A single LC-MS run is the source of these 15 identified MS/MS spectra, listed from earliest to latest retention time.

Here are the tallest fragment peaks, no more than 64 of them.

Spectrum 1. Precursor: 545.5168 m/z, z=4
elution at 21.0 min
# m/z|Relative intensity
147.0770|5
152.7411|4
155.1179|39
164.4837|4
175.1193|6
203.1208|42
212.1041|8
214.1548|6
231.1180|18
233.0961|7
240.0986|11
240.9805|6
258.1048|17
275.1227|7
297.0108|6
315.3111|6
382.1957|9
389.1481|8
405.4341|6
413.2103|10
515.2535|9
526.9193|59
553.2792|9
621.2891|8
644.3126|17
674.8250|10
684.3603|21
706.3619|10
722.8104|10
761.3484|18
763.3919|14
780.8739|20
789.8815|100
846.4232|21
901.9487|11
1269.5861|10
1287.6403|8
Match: VMEQLPGHHGATGTGGVHHEK (0.90)
Precursor error: -0.4 ppm
Neutral mass: 2178.038 Da
Stretches of unproven order: V1-M2, E3-Q4, P6-H8, G10-T14, G16-H18, H19-K21
What each peak is:
| m/z | ion |
|---|---|
| 203.1208 | a2 |
| 231.1180 | b2 |
| 382.1957 | y7^2 |
| 389.1481 | internal MEQ |
| 413.2103 | y3 |
| 515.2535 | b9^2 |
| 526.9193 | y16^3 |
| 621.2891 | b12-NH3^2 |
| 644.3126 | y13^2 |
| 706.3619 | y6 |
| 763.3919 | y7 |
| 780.8739 | y16-H2O^2 |
| 789.8815 | y16^2 |
| 846.4232 | y17^2 |
| 901.9487 | y18-NH3^2 |
| 1269.5861 | y13-H2O |
| 1287.6403 | y13 |

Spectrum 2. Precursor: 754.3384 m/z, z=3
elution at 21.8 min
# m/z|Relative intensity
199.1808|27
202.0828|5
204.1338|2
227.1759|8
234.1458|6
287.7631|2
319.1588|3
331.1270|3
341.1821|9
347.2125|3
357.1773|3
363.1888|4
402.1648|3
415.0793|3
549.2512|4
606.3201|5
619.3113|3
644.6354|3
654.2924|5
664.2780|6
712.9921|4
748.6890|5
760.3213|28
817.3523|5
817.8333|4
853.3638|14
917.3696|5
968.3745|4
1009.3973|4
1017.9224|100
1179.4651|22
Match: LISNEANPDKPDSTDDADESK (0.99)
Precursor error: -2.0 ppm
Neutral mass: 2259.993 Da
Stretches of unproven order: S3-N4, E5-A6, P8-D9, P11-D15, A17-D18, S20-K21
What each peak is:
| m/z | ion |
|---|---|
| 199.1808 | a2 |
| 202.0828 | internal SN |
| 227.1759 | b2 |
| 234.1458 | y2 |
| 331.1270 | internal SNE |
| 341.1821 | internal PDK |
| 363.1888 | y3 |
| 402.1648 | internal SNEA |
| 549.2512 | y5 |
| 654.2924 | y12^2 |
| 664.2780 | y6 |
| 760.3213 | y14^2 |
| 817.3523 | y15^2 |
| 917.3696 | y17^2 |
| 1009.3973 | y19-NH3^2 |
| 1017.9224 | y19^2 |
| 1179.4651 | y11 |

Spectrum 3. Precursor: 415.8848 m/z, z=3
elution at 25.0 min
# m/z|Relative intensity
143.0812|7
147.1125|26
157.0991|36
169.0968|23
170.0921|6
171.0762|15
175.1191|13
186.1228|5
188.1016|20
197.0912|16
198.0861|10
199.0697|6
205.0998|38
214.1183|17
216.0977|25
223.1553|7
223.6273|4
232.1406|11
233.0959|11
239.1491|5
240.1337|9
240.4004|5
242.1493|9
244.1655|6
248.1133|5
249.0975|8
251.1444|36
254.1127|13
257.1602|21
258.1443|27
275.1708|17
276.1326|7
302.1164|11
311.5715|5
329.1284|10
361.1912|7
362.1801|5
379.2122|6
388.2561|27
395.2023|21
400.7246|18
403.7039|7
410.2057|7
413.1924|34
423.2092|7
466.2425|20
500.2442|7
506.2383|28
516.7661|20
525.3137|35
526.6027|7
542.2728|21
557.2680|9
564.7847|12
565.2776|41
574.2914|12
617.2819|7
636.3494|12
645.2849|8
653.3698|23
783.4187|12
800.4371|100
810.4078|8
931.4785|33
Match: VNTMFQHIQK (0.99)
Precursor error: -0.8 ppm
Neutral mass: 1244.633 Da
Stretches of unproven order: V1-N2
What each peak is:
| m/z | ion |
|---|---|
| 147.1125 | y1 |
| 186.1228 | a2 |
| 188.1016 | internal NT-CO |
| 197.0912 | b2-NH3 |
| 198.0861 | internal NT-H2O |
| 205.0998 | internal TM-CO |
| 214.1183 | b2 |
| 216.0977 | internal NT |
| 233.0959 | internal TM |
| 242.1493 | internal IQ |
| 257.1602 | y2-H2O |
| 258.1443 | y2-NH3 |
| 275.1708 | y2 |
| 276.1326 | internal FQ |
| 388.2561 | y3 |
| 400.7246 | y6^2 |
| 410.2057 | p-NH3^3 |
| 413.1924 | internal FQH |
| 466.2425 | y7^2 |
| 516.7661 | y8^2 |
| 525.3137 | y4 |
| 564.7847 | y9-H2O^2 |
| 565.2776 | y9-NH3^2 |
| 636.3494 | y5-NH3 |
| 653.3698 | y5 |
| 783.4187 | y6-NH3 |
| 800.4371 | y6 |
| 931.4785 | y7 |

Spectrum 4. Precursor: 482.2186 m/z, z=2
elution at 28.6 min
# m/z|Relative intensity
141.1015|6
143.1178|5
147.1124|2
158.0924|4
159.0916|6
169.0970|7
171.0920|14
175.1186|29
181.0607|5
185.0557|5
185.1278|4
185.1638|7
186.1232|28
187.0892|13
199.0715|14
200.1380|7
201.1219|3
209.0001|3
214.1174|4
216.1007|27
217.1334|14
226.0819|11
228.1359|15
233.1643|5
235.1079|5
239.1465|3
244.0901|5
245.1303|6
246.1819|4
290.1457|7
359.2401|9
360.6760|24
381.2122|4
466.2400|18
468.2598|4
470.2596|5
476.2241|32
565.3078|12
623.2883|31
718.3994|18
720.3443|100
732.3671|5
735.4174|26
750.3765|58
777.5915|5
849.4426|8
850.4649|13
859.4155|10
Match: NEPFWDR (0.99)
Precursor error: -2.1 ppm
Neutral mass: 962.423 Da
Stretches of unproven order: N1-E2
What each peak is:
| m/z | ion |
|---|---|
| 158.0924 | y1-NH3 |
| 159.0916 | imm W |
| 175.1186 | y1 |
| 217.1334 | internal PF-CO |
| 226.0819 | b2-H2O |
| 244.0901 | b2 |
| 245.1303 | internal PF |
| 290.1457 | y2 |
| 360.6760 | y5^2 |
| 476.2241 | y3 |
| 623.2883 | y4 |
| 720.3443 | y5 |

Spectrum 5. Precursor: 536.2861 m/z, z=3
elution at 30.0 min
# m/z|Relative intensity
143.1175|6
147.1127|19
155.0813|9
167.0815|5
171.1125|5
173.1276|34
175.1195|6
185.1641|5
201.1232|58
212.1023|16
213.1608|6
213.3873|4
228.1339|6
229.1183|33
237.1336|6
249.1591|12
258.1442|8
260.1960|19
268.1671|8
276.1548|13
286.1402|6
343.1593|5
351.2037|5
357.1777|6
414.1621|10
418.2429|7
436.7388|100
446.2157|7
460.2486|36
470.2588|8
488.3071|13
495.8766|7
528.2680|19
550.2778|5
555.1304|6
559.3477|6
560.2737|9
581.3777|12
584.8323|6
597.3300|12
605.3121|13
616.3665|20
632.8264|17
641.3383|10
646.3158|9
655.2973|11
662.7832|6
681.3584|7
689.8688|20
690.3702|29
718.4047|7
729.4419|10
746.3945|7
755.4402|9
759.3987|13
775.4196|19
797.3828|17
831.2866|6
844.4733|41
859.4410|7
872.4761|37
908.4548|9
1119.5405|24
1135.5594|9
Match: VEPNSDLQHVVEIK (0.90)
Precursor error: +0.1 ppm
Neutral mass: 1605.836 Da
Stretches of unproven order: V1-E2, N4-V10, V11-E12
What each peak is:
| m/z | ion |
|---|---|
| 147.1127 | y1 |
| 201.1232 | a2 |
| 229.1183 | b2 |
| 260.1960 | y2 |
| 357.1777 | internal DLQ |
| 414.1621 | internal PNSD |
| 460.2486 | y12^3 |
| 488.3071 | y4 |
| 560.2737 | b10^2 |
| 632.8264 | y11-NH3^2 |
| 641.3383 | y11^2 |
| 681.3584 | y12-NH3^2 |
| 689.8688 | y12^2 |
| 690.3702 | y12^2+i |
| 1119.5405 | b10 |

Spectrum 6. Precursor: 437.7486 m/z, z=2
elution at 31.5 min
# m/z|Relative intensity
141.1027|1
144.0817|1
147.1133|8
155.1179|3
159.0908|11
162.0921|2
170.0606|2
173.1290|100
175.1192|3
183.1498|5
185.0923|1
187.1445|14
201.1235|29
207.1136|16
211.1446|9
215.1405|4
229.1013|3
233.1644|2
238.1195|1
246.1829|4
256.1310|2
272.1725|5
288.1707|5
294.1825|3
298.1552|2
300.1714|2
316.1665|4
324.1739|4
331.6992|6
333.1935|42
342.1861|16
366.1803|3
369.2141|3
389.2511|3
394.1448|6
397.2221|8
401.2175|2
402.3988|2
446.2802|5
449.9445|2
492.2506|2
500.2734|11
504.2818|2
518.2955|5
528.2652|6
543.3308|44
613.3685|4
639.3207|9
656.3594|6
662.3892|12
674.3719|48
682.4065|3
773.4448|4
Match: TVMPLWK (0.90)
Precursor error: +5.0 ppm
Neutral mass: 873.483 Da
Stretches of unproven order: none
What each peak is:
| m/z | ion |
|---|---|
| 147.1133 | y1 |
| 159.0908 | imm W |
| 173.1290 | a2 |
| 183.1498 | internal PL-CO |
| 201.1235 | b2 |
| 211.1446 | internal PL |
| 229.1013 | internal MP |
| 272.1725 | y4^2 |
| 300.1714 | internal LW |
| 316.1665 | y2-NH3 |
| 333.1935 | y2 |
| 342.1861 | internal MPL |
| 397.2221 | internal PLW |
| 446.2802 | y3 |
| 528.2652 | internal MPLW |
| 543.3308 | y4 |
| 674.3719 | y5 |
| 773.4448 | y6 |

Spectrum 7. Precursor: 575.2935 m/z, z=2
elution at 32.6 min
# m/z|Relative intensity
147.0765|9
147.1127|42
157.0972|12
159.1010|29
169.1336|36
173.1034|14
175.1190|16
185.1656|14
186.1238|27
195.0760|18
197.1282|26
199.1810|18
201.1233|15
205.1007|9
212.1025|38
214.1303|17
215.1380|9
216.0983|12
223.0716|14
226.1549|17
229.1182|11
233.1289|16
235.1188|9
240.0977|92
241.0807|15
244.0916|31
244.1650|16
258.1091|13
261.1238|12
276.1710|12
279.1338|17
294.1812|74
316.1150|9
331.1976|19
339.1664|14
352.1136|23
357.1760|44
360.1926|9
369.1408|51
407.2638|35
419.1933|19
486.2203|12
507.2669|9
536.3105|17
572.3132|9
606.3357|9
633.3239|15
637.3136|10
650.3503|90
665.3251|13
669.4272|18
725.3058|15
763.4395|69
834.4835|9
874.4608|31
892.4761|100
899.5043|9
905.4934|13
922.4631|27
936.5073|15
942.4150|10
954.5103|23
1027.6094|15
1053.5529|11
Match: EQELNELFK (0.99)
Precursor error: +1.0 ppm
Neutral mass: 1148.572 Da
Stretches of unproven order: E1-Q2
What each peak is:
| m/z | ion |
|---|---|
| 147.1127 | y1 |
| 216.0983 | internal NE-CO |
| 240.0977 | b2-H2O |
| 241.0807 | b2-NH3 |
| 244.0916 | internal NE |
| 258.1091 | b2 |
| 276.1710 | y2-H2O |
| 294.1812 | y2 |
| 339.1664 | internal ELN-H2O |
| 357.1760 | internal ELN |
| 369.1408 | b3-H2O |
| 407.2638 | y3 |
| 486.2203 | internal ELNE |
| 536.3105 | y4 |
| 633.3239 | y5-NH3 |
| 650.3503 | y5 |
| 725.3058 | b6-H2O |
| 763.4395 | y6 |
| 874.4608 | y7-H2O |
| 892.4761 | y7 |

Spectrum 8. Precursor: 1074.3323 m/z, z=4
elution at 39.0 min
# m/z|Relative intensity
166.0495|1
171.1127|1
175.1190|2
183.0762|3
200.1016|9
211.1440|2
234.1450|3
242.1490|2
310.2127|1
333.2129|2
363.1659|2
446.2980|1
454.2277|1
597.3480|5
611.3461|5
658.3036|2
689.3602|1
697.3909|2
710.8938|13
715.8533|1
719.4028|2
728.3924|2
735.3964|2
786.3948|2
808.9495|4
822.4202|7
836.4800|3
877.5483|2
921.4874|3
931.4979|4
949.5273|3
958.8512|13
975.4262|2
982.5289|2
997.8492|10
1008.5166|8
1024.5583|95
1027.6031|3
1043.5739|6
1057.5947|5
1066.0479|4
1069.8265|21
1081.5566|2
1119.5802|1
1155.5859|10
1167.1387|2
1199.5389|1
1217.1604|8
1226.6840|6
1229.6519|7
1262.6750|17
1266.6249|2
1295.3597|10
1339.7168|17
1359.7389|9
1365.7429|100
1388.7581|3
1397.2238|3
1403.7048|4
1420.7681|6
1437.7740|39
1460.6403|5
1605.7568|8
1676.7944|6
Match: AQPLVVLRPHDGHPVSSATFVTSPERPDHIILITGGPLNR (0.90)
Precursor error: -3.1 ppm
Neutral mass: 4293.300 Da
Stretches of unproven order: A1-Q2, P3-V5, L7-R8, P9-D11, G12-H13, P14-V15, S16-A18, T19-V21, T22-S23, P24-E25, R26-D28, H29-N39
What each peak is:
| m/z | ion |
|---|---|
| 175.1190 | y1 |
| 183.0762 | b2-NH3 |
| 200.1016 | b2 |
| 211.1440 | internal PL |
| 310.2127 | internal PLV |
| 710.8938 | b13^2 |
| 808.9495 | b15^2 |
| 836.4800 | y15^2 |
| 877.5483 | b8 |
| 931.4979 | b18^2 |
| 949.5273 | y17^2 |
| 958.8512 | y27^3 |
| 997.8492 | b28^3 |
| 1024.5583 | y38^4 |
| 1043.5739 | y19^2 |
| 1069.8265 | p-H2O^4 |
| 1217.1604 | y22^2 |
| 1226.6840 | b11 |
| 1229.6519 | y34^3 |
| 1262.6750 | y35^3 |
| 1339.7168 | y25^2 |
| 1365.7429 | y38^3 |
| 1420.7681 | b13 |
| 1437.7740 | y27^2 |

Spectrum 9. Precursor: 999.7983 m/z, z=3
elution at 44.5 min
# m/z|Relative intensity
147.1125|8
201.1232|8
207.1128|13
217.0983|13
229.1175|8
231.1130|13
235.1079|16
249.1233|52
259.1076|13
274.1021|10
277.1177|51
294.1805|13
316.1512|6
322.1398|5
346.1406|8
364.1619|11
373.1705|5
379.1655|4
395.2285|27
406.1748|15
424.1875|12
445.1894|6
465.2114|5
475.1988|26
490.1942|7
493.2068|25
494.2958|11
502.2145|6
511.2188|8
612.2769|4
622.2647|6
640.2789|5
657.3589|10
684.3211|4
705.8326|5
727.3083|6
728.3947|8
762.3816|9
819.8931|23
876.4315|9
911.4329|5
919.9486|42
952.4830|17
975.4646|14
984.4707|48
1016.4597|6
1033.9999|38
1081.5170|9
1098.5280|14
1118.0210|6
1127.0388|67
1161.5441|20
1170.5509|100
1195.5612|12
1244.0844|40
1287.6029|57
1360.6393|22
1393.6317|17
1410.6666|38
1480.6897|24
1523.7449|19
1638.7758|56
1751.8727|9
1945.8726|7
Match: EFFSFSGEVESIDIQSNEHSAYVTFK (0.99)
Precursor error: +0.5 ppm
Neutral mass: 2996.373 Da
Stretches of unproven order: E1-F2, Q15-S16, H19-S20
What each peak is:
| m/z | ion |
|---|---|
| 147.1125 | y1 |
| 201.1232 | internal SI |
| 207.1128 | internal FS-CO |
| 217.0983 | internal FS-H2O |
| 229.1175 | internal EV |
| 235.1079 | internal FS |
| 249.1233 | a2 |
| 259.1076 | b2-H2O |
| 274.1021 | internal SGE |
| 277.1177 | b2 |
| 294.1805 | y2 |
| 316.1512 | internal VES |
| 322.1398 | internal SFS |
| 373.1705 | internal SGEV |
| 395.2285 | y3 |
| 406.1748 | b3-H2O |
| 424.1875 | b3 |
| 445.1894 | internal EVES |
| 493.2068 | b4-H2O |
| 494.2958 | y4 |
| 511.2188 | b4 |
| 640.2789 | b5-H2O |
| 657.3589 | y5 |
| 705.8326 | y12^2 |
| 727.3083 | b6-H2O |
| 728.3947 | y6 |
| 762.3816 | y13^2 |
| 819.8931 | y14^2 |
| 876.4315 | y15^2 |
| 911.4329 | y16-NH3^2 |
| 919.9486 | y16^2 |
| 952.4830 | y8 |
| 975.4646 | y17-H2O^2 |
| 984.4707 | y17^2 |
| 1033.9999 | y18^2 |
| 1081.5170 | y9 |
| 1098.5280 | y19^2 |
| 1118.0210 | y20-H2O^2 |
| 1127.0388 | y20^2 |
| 1161.5441 | y21-H2O^2 |
| 1170.5509 | y21^2 |
| 1195.5612 | y10 |
| 1244.0844 | y22^2 |
| 1287.6029 | y23^2 |
| 1393.6317 | y12-NH3 |
| 1410.6666 | y12 |
| 1523.7449 | y13 |
| 1638.7758 | y14 |
| 1751.8727 | y15 |

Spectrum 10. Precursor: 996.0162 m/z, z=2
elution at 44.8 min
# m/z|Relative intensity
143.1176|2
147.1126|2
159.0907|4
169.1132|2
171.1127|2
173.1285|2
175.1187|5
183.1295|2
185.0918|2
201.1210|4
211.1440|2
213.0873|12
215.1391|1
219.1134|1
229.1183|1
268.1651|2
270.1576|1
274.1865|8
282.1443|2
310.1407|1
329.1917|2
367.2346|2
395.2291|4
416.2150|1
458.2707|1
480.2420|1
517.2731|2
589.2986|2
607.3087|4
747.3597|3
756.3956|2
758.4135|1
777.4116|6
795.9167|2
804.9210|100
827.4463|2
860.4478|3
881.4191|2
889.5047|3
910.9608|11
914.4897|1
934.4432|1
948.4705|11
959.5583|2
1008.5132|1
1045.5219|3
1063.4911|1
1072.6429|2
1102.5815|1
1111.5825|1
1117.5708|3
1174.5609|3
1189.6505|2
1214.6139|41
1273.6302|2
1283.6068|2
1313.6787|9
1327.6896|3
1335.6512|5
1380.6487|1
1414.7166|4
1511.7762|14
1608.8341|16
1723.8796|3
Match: GLPDPPSLPAWLTEQDVR (0.99)
Precursor error: +0.9 ppm
Neutral mass: 1990.018 Da
Stretches of unproven order: G1-L2, P6-S7, A10-W11, T13-E14, Q15-D16
What each peak is:
| m/z | ion |
|---|---|
| 143.1176 | a2 |
| 159.0907 | imm W |
| 171.1127 | b2 |
| 173.1285 | internal SL-CO |
| 175.1187 | y1 |
| 185.0918 | internal PS |
| 201.1210 | internal SL |
| 211.1440 | internal LP |
| 213.0873 | internal PD |
| 215.1391 | internal LT |
| 268.1651 | b3 |
| 274.1865 | y2 |
| 282.1443 | internal PPS |
| 310.1407 | internal PDP |
| 395.2291 | internal PPSL |
| 480.2420 | b5 |
| 517.2731 | y4 |
| 607.3087 | internal PDPPSL |
| 747.3597 | y6 |
| 756.3956 | y13^2 |
| 777.4116 | b8 |
| 795.9167 | y14-H2O^2 |
| 804.9210 | y14^2 |
| 860.4478 | y7 |
| 910.9608 | y16^2 |
| 1117.5708 | y9 |
| 1214.6139 | y10 |
| 1327.6896 | y11 |
| 1511.7762 | y13 |
| 1608.8341 | y14 |

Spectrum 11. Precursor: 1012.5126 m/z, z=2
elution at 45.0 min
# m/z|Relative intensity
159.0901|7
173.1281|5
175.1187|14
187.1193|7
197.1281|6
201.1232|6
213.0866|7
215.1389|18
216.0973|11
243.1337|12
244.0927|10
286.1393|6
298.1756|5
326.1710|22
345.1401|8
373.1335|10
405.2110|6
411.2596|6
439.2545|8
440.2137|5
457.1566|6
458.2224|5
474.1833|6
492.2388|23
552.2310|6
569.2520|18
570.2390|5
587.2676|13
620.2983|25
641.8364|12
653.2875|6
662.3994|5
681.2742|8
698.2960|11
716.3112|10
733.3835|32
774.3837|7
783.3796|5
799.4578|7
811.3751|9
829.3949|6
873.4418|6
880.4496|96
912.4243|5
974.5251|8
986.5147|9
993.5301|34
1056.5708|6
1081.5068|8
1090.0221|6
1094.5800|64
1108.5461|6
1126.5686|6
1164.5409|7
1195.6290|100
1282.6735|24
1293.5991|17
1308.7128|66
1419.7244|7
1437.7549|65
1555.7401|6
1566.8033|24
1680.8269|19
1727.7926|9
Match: ELTNEELTTIFLQSTER (0.99)
Precursor error: -0.2 ppm
Neutral mass: 2023.011 Da
Stretches of unproven order: E1-L2, T15-E16
What each peak is:
| m/z | ion |
|---|---|
| 175.1187 | y1 |
| 215.1389 | a2 |
| 216.0973 | internal TN |
| 243.1337 | b2 |
| 244.0927 | internal NE |
| 326.1710 | b3-H2O |
| 345.1401 | internal TNE |
| 373.1335 | internal NEE |
| 405.2110 | y3 |
| 440.2137 | b4-H2O |
| 458.2224 | b4 |
| 474.1833 | internal TNEE |
| 492.2388 | y4 |
| 569.2520 | b5-H2O |
| 570.2390 | b5-NH3 |
| 587.2676 | b5 |
| 620.2983 | y5 |
| 698.2960 | b6-H2O |
| 716.3112 | b6 |
| 733.3835 | y6 |
| 811.3751 | b7-H2O |
| 829.3949 | b7 |
| 880.4496 | y7 |
| 912.4243 | b8-H2O |
| 993.5301 | y8 |
| 1094.5800 | y9 |
| 1126.5686 | b10-H2O |
| 1195.6290 | y10 |
| 1308.7128 | y11 |
| 1437.7549 | y12 |
| 1566.8033 | y13 |
| 1680.8269 | y14 |
Probable second peptide in the scan: IPDILGVSDTPTVSENDPEAWHVQIFR [z=3] - b4 439.2545, y5 662.3994, y6 799.4578, y8 1056.5708, y10 1282.6735

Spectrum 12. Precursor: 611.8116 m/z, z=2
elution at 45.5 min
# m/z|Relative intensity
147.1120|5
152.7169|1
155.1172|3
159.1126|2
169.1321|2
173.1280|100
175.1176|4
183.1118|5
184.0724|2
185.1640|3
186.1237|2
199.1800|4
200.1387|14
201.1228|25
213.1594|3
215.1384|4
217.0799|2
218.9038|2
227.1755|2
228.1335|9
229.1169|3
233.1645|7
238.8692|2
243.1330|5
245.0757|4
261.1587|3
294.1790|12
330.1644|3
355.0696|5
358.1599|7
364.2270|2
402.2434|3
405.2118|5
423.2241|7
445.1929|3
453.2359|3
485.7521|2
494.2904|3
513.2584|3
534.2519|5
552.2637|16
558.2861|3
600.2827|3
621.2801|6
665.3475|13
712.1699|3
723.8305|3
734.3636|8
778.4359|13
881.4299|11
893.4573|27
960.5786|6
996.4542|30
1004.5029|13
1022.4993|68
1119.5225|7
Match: SIEDLLEEFK (0.99)
Precursor error: -3.5 ppm
Neutral mass: 1221.609 Da
Stretches of unproven order: S1-I2
What each peak is:
| m/z | ion |
|---|---|
| 147.1120 | y1 |
| 173.1280 | a2 |
| 183.1118 | b2-H2O |
| 199.1800 | internal LL-CO |
| 201.1228 | b2 |
| 215.1384 | internal IE-CO |
| 217.0799 | internal ED-CO |
| 227.1755 | internal LL |
| 229.1169 | internal DL |
| 243.1330 | internal IE |
| 245.0757 | internal ED |
| 294.1790 | y2 |
| 330.1644 | b3 |
| 358.1599 | internal IED |
| 405.2118 | y3-H2O |
| 423.2241 | y3 |
| 445.1929 | b4 |
| 534.2519 | y4-H2O |
| 552.2637 | y4 |
| 665.3475 | y5 |
| 778.4359 | y6 |
| 893.4573 | y7 |
| 1022.4993 | y8 |

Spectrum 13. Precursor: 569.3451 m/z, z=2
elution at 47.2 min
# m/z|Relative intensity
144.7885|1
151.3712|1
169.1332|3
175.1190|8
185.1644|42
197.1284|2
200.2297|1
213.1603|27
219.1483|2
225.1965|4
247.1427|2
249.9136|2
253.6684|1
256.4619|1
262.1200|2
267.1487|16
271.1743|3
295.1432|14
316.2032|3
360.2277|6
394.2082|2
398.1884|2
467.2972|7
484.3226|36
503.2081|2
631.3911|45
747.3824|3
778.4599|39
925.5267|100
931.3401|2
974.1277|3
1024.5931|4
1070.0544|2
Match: LVFFFPVLR (0.99)
Precursor error: +0.9 ppm
Neutral mass: 1136.676 Da
Stretches of unproven order: P6-L8
What each peak is:
| m/z | ion |
|---|---|
| 169.1332 | internal PV-CO |
| 175.1190 | y1 |
| 185.1644 | a2 |
| 197.1284 | internal PV |
| 213.1603 | b2 |
| 219.1483 | internal VF-CO |
| 247.1427 | internal VF |
| 267.1487 | internal FF-CO |
| 271.1743 | y2-NH3 |
| 295.1432 | internal FF |
| 316.2032 | y5^2 |
| 360.2277 | b3 |
| 467.2972 | y4-NH3 |
| 484.3226 | y4 |
| 631.3911 | y5 |
| 778.4599 | y6 |
| 925.5267 | y7 |
| 1024.5931 | y8 |

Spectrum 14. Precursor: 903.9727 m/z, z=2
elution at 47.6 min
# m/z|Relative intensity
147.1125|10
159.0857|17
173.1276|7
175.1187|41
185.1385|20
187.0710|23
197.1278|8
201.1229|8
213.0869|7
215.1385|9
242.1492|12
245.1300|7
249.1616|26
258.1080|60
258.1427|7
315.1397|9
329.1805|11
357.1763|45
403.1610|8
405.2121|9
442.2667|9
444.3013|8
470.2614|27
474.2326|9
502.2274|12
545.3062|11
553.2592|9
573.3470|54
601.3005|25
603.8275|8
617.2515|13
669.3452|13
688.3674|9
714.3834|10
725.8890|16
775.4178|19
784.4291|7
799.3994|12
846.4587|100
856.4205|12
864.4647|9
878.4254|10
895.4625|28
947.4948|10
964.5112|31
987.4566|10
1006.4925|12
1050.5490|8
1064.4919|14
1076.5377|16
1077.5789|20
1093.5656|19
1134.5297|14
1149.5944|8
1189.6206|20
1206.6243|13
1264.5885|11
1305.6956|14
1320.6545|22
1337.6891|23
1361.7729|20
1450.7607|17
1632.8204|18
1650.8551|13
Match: DAAVLMIEYIDEIRR (0.99)
Precursor error: -2.1 ppm
Neutral mass: 1805.931 Da
Stretches of unproven order: I13-R14
What each peak is:
| m/z | ion |
|---|---|
| 175.1187 | y1 |
| 187.0710 | b2 |
| 242.1492 | internal AAV |
| 245.1300 | internal LM |
| 258.1080 | b3 |
| 329.1805 | a4 |
| 357.1763 | b4 |
| 442.2667 | a5 |
| 444.3013 | y3 |
| 470.2614 | b5 |
| 573.3470 | y4 |
| 601.3005 | b6 |
| 603.8275 | y9^2 |
| 669.3452 | y10^2 |
| 688.3674 | y5 |
| 714.3834 | b7 |
| 725.8890 | y11^2 |
| 775.4178 | y12^2 |
| 784.4291 | y6-NH3 |
| 846.4587 | y14^2 |
| 895.4625 | p-NH3^2 |
| 947.4948 | y7-NH3 |
| 964.5112 | y7 |
| 1006.4925 | b9 |
| 1076.5377 | y8-NH3 |
| 1093.5656 | y8 |
| 1189.6206 | y9-NH3 |
| 1320.6545 | y10-NH3 |
| 1337.6891 | y10 |
| 1450.7607 | y11 |
| 1632.8204 | b14 |

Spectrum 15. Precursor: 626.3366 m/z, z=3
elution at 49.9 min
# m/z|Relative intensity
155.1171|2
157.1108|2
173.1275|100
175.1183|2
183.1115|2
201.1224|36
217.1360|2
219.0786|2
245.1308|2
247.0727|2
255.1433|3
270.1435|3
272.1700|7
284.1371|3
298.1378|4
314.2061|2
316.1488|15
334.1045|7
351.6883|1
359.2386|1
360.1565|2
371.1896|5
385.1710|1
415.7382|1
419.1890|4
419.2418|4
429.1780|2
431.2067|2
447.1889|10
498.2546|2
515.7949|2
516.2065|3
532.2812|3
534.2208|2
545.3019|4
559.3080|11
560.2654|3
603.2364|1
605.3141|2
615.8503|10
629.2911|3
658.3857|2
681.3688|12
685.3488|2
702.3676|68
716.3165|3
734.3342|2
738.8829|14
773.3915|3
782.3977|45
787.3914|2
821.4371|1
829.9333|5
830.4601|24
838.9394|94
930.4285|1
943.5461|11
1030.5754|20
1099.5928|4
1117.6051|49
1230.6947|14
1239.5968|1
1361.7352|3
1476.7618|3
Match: TVLSDMLSSLKPWFPR (0.99)
Precursor error: -2.0 ppm
Neutral mass: 1875.988 Da
Stretches of unproven order: T1-V2
What each peak is:
| m/z | ion |
|---|---|
| 173.1275 | a2 |
| 175.1183 | y1 |
| 183.1115 | b2-H2O |
| 201.1224 | b2 |
| 217.1360 | internal ML-CO |
| 219.0786 | internal DM-CO |
| 245.1308 | internal ML |
| 247.0727 | internal DM |
| 255.1433 | y2-NH3 |
| 272.1700 | y2 |
| 284.1371 | internal PW |
| 298.1378 | internal LSD-H2O |
| 314.2061 | b3 |
| 316.1488 | internal LSD |
| 334.1045 | internal SDM |
| 351.6883 | y5^2 |
| 360.1565 | internal DML |
| 415.7382 | y6^2 |
| 419.2418 | y3 |
| 431.2067 | internal PWF |
| 447.1889 | internal LSDM |
| 498.2546 | b5-H2O |
| 515.7949 | y8^2 |
| 559.3080 | y9^2 |
| 605.3141 | y4 |
| 615.8503 | y10^2 |
| 629.2911 | b6-H2O |
| 681.3688 | y11^2 |
| 685.3488 | y5-NH3 |
| 702.3676 | y5 |
| 738.8829 | y12^2 |
| 773.3915 | y13-H2O^2 |
| 782.3977 | y13^2 |
| 829.9333 | y14-H2O^2 |
| 830.4601 | y6 |
| 838.9394 | y14^2 |
| 943.5461 | y7 |
| 1030.5754 | y8 |
| 1099.5928 | y9-H2O |
| 1117.6051 | y9 |
| 1230.6947 | y10 |
| 1361.7352 | y11 |
| 1476.7618 | y12 |
Probable second peptide in the scan: AEAAIAIGFDDFIADALR [z=3] - y3 359.2386, y5 545.3019, y6 658.3857, y11 1239.5968

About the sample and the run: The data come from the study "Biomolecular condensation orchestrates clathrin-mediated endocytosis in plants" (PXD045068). Organism(s): Arabidopsis thaliana. Experimental condition: strain: PSB-D; material: cell suspension culture. Digest: trypsin. The instrument was Q Exactive.